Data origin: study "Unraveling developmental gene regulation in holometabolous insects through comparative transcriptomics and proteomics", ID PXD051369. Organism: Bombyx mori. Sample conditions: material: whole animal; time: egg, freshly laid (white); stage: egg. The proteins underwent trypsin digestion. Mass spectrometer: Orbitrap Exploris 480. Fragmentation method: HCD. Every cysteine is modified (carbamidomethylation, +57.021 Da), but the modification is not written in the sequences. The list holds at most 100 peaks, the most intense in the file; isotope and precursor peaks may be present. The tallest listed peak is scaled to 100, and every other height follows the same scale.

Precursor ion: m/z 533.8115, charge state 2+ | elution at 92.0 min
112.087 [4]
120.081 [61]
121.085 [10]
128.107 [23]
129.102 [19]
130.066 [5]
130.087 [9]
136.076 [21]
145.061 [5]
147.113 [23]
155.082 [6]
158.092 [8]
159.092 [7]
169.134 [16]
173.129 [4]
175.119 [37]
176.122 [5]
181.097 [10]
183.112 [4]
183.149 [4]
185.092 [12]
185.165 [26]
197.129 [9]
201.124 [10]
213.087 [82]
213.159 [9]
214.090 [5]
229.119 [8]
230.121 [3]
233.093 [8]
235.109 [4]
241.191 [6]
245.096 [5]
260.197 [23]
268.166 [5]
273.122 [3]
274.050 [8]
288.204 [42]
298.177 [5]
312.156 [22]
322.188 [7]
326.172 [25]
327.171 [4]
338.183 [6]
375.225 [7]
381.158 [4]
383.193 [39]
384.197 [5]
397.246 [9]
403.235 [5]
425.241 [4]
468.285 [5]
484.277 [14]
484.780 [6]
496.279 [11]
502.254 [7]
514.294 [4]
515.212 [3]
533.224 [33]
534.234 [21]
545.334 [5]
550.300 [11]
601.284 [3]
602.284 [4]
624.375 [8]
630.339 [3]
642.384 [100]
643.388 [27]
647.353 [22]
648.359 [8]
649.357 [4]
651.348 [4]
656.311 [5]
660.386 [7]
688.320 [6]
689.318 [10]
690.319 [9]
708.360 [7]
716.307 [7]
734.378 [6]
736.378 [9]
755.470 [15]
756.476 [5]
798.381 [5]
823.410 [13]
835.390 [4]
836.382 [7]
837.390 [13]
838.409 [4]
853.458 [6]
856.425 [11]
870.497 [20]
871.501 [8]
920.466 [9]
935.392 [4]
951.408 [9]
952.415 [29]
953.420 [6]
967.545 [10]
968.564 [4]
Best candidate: VPDIPGIDLK
Certainty: 99%
Not ruled out: none
Mods: none
Precursor mass error: +1.3 ppm
Backbone bonds with an ion: 8 of 9
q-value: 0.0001
Order not shown by the fragments: G6-I7
Peak annotations: y1-18 129.102, y1-17 130.087, y1 147.113, a2 169.134, b2 197.129, y2 260.197, int(IPG) 268.166, b3 312.156, int(PDI) 326.172, y3 375.225, int(DIPG) 383.193, int(DIPG) isotope 384.197, a4 397.246, b4 425.241, y9(2+) 484.277, y9(2+) isotope 484.780, int(PGIDL) 496.279, y5 545.334, y6-18 624.375, y6 642.384, y6 isotope 643.388, y7 755.470, y7 isotope 756.476, y8 870.497, y8 isotope 871.501, y9 967.545